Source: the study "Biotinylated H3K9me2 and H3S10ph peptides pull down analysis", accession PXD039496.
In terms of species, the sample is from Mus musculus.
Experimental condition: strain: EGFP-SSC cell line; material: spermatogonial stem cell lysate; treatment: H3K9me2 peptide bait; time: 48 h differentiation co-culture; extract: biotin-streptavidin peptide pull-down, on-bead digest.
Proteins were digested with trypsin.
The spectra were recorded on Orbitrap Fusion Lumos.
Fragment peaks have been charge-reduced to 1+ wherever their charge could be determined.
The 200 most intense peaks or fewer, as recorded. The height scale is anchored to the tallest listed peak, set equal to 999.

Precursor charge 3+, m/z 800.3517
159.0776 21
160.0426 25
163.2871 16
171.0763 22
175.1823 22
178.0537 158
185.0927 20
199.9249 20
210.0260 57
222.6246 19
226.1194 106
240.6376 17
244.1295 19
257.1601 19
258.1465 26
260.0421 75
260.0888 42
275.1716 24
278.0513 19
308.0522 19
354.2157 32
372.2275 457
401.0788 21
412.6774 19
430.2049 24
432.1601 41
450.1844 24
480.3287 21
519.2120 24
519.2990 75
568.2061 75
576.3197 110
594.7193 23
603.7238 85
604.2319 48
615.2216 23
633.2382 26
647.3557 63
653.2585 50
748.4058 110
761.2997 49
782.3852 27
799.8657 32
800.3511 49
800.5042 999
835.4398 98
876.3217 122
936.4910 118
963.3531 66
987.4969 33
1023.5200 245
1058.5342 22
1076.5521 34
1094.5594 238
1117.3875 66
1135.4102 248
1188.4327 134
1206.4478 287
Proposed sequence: SPSC(cam)SNQDSGDAVASTSTAGFPQK, 95%
PTMs: carbamidomethylation on C4
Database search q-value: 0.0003
Species: Mus musculus
Neutral mass: 2398.033 Da
Order not fixed by the main ion series: S1-P2, S3-C4, S5-N6, G10-D11, Q23-K24
Matched peaks: 159.0776 AS internal, 185.0927 b2, 226.1194 PQ internal, 244.1295 a3, 258.1465 y2-17, 260.0888 DSG internal, 275.1716 y2, 354.2157 y3-18, 372.2275 y3, 432.1601 b4, 519.2990 y4, 576.3197 y5, 615.2216 b6-18, 633.2382 b6, 647.3557 y6, 748.4058 y7, 761.2997 b7, 835.4398 y8, 876.3217 b8, 936.4910 y9, 963.3531 b9, 1023.5200 y10, 1076.5521 y11-18, 1094.5594 y11, 1117.3875 b11-18, 1135.4102 b11, 1188.4327 b12-18, 1206.4478 b12